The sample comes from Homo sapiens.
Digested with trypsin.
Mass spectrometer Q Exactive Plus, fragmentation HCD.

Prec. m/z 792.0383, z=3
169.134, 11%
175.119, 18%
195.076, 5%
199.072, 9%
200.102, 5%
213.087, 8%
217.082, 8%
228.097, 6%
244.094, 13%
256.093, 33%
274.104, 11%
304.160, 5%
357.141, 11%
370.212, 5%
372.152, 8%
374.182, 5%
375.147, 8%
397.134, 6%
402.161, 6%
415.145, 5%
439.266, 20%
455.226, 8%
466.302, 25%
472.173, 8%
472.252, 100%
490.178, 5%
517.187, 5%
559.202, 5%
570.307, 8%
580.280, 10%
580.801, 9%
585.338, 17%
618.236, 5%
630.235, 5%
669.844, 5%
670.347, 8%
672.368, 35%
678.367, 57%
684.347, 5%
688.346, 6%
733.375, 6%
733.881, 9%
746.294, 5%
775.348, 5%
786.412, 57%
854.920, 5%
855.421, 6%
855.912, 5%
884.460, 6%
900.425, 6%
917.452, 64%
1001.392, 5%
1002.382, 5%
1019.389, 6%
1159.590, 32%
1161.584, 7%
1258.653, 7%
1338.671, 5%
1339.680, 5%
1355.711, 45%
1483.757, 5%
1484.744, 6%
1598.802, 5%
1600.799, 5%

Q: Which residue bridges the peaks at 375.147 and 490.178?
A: Between the peaks lies a gap of 115.031, matching aspartate (D), for which the residue mass is 115.027.

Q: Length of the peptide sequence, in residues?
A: Its length is 21 residues.

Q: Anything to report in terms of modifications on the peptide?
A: Yes, it has a diglycine remnant of ubiquitin on K13.

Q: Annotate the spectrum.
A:
175.119  y1
199.072  int. SE-H2O
200.102  int. AQ
217.082  int. SE
244.094  int. QD
256.093  b3-H2O
274.104  b3
304.160  y2
357.141  b4-H2O
372.152  int. QDQ
375.147  b4
402.161  int. DSAQ
439.266  int. PVK(+114.04)
455.226  y4-NH3
472.173  b5-H2O
472.252  y4
490.178  b5
559.202  b6-H2O
570.307  int. PVK(+114.04)M
585.338  y5
630.235  b7-H2O
669.844  y11-NH3^2
670.347  y11-NH3^2 iso1
672.368  y6
678.367  y11^2
684.347  int. PVK(+114.04)MN
733.375  y12-H2O^2
733.881  y12-NH3^2
786.412  y7
854.920  y14-H2O^2
855.421  y14-NH3^2
900.425  y8-NH3
917.452  y8
1001.392  b10-H2O
1019.389  b10
1159.590  y9
1258.653  y10
1338.671  y11-NH3
1339.680  y11-NH3 iso1
1355.711  y11
1483.757  y12
1598.802  y13

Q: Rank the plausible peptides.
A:
- GSETDSAQDQPVK(+114.04)MNSLPAER	very strong, 99%

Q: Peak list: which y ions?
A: y1, y2, y4, y5, y6, y7, y8, y9, y10, y11, y12 and y13.

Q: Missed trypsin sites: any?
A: Zero.